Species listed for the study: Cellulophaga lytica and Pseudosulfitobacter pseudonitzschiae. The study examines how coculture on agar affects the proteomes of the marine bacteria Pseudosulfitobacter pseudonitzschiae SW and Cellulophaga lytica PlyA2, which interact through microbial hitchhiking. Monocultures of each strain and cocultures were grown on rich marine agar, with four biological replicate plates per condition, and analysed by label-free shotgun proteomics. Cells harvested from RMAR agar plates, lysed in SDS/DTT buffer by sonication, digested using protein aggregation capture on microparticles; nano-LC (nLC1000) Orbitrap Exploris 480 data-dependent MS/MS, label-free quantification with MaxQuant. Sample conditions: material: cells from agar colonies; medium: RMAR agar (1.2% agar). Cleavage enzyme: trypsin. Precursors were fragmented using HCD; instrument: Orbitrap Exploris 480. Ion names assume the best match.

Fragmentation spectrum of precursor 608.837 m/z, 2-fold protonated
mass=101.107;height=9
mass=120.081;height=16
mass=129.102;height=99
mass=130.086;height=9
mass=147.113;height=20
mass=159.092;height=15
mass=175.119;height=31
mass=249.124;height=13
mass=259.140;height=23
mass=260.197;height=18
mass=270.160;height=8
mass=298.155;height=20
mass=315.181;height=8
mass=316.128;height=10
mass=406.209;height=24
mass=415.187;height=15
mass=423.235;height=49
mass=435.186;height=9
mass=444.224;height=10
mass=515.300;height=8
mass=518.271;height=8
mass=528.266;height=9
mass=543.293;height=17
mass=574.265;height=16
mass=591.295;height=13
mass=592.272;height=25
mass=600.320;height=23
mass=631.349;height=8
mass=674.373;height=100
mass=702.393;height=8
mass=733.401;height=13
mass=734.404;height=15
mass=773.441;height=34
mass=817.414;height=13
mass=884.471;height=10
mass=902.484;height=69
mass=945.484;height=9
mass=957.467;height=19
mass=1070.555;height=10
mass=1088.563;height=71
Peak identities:
ion	m/z
y1	147.113
y2	260.197
y6	674.373
y7	773.441
y8	902.484
y9	1088.563
b2	315.181
b3	444.224
b4	543.293
b8	957.467
b9	1070.555
y1-H2O	129.102
y1-NH3	130.086
y8-H2O	884.471
b2-NH3	298.155
a1	101.107
a4	515.300
precursor-NH3²⁺	600.320
internal WE	316.128
internal PTSEL	528.266
Imm-W	159.092
Peptide: KWEVPTSELK (90%)
Formula: C56H89N13O17
Share of listed intensity explained: 65%
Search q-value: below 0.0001
Source protein: Aldehyde dehydrogenase (Pyrroloquinoline-quinone) (Celly_1798, F0RBY7)
Location: 136-145
Species: Cellulophaga lytica
Order not shown by the fragments: P5-E8